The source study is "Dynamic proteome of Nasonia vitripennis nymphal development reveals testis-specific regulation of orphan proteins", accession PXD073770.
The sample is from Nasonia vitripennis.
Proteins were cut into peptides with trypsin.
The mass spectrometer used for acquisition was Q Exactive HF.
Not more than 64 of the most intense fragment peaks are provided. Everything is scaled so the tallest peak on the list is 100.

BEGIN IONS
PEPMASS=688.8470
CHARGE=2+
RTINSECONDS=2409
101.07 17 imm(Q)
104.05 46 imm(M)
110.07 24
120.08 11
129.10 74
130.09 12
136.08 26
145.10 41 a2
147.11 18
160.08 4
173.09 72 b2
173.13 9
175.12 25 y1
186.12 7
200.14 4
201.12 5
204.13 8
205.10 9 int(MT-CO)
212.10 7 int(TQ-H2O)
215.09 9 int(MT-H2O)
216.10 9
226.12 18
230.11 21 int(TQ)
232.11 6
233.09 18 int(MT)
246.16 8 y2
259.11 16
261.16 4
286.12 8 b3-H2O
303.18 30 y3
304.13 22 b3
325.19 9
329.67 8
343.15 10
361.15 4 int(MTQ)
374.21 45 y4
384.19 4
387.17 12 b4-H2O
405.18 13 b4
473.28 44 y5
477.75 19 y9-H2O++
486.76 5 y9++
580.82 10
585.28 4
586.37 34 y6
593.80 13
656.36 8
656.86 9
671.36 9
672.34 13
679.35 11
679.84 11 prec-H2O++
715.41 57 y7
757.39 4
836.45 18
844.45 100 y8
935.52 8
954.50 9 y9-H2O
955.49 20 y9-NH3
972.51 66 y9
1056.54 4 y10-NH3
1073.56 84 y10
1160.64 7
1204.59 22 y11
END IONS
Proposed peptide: TAMTQEEIVAGAR
Match probability: 99%
Modified residues: none | Formula: C56H97N17O21S | Intensity explained: 69% | Cleavages seen: 11 of 12 | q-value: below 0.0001